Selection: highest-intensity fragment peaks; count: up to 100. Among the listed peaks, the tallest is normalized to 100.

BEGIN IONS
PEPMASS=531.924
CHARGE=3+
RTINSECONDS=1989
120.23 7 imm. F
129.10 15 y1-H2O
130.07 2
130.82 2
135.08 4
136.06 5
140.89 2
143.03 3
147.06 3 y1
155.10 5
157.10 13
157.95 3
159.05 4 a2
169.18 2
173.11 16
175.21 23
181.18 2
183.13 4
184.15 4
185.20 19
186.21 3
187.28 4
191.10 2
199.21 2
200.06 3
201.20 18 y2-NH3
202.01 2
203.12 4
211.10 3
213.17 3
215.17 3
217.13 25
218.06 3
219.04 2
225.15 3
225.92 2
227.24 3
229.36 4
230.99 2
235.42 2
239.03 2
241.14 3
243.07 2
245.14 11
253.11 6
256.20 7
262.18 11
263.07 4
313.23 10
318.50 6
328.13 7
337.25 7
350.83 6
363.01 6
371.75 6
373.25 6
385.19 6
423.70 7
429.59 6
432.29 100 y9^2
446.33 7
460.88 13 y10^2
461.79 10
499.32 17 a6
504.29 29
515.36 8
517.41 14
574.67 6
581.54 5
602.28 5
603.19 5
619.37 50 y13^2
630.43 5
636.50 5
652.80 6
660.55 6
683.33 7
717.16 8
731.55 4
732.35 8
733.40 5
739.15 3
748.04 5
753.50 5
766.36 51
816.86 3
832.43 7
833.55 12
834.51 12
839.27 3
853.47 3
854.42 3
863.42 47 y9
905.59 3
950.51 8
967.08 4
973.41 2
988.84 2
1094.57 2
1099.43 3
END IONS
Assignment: ADGIIGFGGGSPMDTAK
Estimated confidence: probable, 90%
Not ruled out: n/a
Chemical formula: C68H108N18O24S
Monoisotopic mass: 1592.7505 Da
Matched intensity: 32%
Bonds covered: 4 of 16
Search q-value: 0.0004
Organism: Mycolicibacterium smegmatis
Neutral mass: 1592.750 Da
Residues the ladder does not order: A1-I4, I5-F7, G9-A16

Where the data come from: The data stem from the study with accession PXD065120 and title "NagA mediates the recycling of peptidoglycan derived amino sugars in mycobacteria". Species of origin: Mycolicibacterium smegmatis. Protease used: trypsin. Spectrometer: Orbitrap Fusion. Low-resolution MS/MS; allow 0.5 m/z on fragment masses.